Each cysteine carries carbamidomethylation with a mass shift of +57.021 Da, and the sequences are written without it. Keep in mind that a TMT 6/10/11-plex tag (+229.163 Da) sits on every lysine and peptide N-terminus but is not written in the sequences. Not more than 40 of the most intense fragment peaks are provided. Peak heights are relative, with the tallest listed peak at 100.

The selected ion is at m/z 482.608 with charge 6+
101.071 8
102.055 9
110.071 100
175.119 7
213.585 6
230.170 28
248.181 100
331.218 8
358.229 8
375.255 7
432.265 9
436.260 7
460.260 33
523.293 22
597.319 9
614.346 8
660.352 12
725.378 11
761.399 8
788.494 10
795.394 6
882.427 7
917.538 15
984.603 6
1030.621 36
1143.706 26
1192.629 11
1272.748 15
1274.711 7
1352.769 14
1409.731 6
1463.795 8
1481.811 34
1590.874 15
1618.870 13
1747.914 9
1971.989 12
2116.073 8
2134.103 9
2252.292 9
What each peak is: immonium Q (101.07), immonium E (102.06), immonium H (110.07), y1 (175.12), cleaved tag (230.17), b1 (358.23), y4 (788.49), b5 (795.39), b6 (882.43), y5 (917.54), y6 (1030.62), y7 (1143.71), y8 (1272.75), b8 (1352.77), b9-H2O (1463.80), b9 (1481.81), a10 (1590.87), b10 (1618.87), b11 (1747.91)
Peptide call: QQGDHSLKEHELLEQQKR [99%]
Elemental formula: C116[13C]12H211N34[15N]3O38 | Theoretical neutral mass: 2889.6029 Da | Bond coverage: 11 of 17 | Protein: Splicing factor 3B subunit 2 (SF3B2, Q13435) | Taxon: Homo sapiens | Precursor neutral mass: 2889.604 Da

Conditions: Species sampled: Homo sapiens. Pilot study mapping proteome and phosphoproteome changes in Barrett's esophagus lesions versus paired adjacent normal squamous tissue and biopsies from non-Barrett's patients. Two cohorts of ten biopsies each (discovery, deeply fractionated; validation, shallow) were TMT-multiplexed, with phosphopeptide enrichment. Experimental condition: material: esophageal biopsy; multiplexed: Barrett's esophagus, paired adjacent normal and non-Barrett's control biopsies. Proteolysis: trypsin. MS/MS acquired on Q Exactive HF-X. These are deconvoluted peaks, so an ion of higher charge, the precursor included, can appear at its 1+ m/z.